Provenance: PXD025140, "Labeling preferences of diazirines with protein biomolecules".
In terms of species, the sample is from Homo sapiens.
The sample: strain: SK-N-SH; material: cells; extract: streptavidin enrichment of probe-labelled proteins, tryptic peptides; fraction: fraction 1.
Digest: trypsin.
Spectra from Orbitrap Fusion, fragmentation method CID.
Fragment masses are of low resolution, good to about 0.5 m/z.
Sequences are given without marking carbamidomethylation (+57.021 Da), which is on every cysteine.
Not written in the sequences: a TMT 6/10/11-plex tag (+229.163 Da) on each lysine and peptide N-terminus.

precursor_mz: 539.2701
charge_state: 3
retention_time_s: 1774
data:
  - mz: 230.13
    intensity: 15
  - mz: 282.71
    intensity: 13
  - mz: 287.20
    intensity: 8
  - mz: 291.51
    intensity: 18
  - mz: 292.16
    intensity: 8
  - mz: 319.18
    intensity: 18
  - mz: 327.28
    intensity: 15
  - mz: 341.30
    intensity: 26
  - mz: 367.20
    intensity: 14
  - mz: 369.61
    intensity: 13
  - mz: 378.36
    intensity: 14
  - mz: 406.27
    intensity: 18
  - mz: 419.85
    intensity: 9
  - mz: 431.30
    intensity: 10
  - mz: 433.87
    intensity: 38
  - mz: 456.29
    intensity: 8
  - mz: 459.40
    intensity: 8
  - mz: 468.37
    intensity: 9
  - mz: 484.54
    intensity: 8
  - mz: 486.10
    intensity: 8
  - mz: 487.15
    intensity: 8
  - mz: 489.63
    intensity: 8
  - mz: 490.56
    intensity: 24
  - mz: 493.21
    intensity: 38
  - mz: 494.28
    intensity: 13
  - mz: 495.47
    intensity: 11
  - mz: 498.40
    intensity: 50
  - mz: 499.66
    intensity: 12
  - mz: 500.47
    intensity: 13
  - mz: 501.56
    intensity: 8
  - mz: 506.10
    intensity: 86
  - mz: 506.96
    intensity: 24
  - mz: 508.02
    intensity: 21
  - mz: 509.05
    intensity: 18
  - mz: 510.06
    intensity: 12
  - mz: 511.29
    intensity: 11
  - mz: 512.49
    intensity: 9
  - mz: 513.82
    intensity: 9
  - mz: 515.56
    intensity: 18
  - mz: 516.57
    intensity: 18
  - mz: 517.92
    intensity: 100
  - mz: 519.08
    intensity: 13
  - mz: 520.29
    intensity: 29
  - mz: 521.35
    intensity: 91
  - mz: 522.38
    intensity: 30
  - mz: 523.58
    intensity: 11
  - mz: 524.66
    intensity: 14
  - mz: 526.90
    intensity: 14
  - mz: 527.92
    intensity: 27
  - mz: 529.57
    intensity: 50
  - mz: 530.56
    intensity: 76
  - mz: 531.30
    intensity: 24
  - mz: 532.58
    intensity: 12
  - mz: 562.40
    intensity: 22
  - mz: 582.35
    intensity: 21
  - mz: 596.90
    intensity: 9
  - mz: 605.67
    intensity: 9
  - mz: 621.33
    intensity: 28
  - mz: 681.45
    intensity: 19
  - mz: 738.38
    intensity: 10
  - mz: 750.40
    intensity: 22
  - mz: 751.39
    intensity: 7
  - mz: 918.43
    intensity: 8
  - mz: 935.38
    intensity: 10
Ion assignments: 319.18 y3, 341.30 b4++, 406.27 y4, 433.87 b6++, 459.40 y9-H2O++, 468.37 y9++, 493.21 y5, 494.28 y5 M+1, 498.40 b7++, 517.92 y10++, 562.40 b8++, 582.35 b3, 621.33 y6, 681.45 b4, 738.38 b5, 750.40 y7, 751.39 y7 M+1, 918.43 y9-NH3, 935.38 y9
Best match: HSQVGQEQSSGSR
Estimated confidence: firm
Could also be: nothing close
PTMs: only the fixed ones
Elemental formula: C61[13C]4H107N22[15N]O25
Calculated monoisotopic mass: 1614.7913 Da
Error: -1.7 ppm
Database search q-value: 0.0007
Species: Homo sapiens
Precursor neutral mass: 1614.788 Da